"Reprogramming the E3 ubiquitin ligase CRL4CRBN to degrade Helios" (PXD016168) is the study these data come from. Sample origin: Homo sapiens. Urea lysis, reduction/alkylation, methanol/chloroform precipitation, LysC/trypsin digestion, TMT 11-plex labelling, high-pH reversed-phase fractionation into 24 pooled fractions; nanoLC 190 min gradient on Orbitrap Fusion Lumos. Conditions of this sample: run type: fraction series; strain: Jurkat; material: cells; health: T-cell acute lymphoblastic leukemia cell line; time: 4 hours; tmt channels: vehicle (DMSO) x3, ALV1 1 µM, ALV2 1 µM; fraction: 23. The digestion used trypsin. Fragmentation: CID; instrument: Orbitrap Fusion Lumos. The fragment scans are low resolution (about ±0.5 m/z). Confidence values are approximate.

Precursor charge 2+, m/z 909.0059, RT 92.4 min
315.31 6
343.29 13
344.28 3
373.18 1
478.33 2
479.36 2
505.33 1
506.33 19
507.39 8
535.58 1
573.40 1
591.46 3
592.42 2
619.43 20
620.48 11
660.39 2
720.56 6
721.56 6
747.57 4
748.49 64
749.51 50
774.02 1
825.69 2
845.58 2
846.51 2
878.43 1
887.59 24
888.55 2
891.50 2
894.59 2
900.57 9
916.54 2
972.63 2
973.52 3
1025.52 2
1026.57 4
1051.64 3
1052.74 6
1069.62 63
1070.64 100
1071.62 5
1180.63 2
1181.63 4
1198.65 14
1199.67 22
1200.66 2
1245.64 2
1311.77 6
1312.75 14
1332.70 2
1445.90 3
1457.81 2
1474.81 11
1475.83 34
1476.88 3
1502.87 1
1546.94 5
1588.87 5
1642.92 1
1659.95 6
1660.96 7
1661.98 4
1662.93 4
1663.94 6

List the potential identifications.
[+229.1629]-IYLEPGPASSSLTPR (prob. 99%)

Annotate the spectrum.
- 573.40: y_5
- 660.39: y_6
- 747.57: y_7
- 1069.62: y_11
- 1198.65: y_12
- 1311.77: y_13
- 1474.81: y_14
- 343.29: b_1
- 506.33: b_2
- 619.43: b_3
- 748.49: b_4
- 845.58: b_5
- 1070.64: b_8
- 1642.92: b_14
- 1051.64: y_11-18
- 1180.63: y_12-18
- 1181.63: y_12-17
- 1052.74: b_8-18
- 315.31: a_1
- 478.33: a_2
- 591.46: a_3
- 720.56: a_4
- 507.39: b_2 13C
- 1071.62: b_8 13C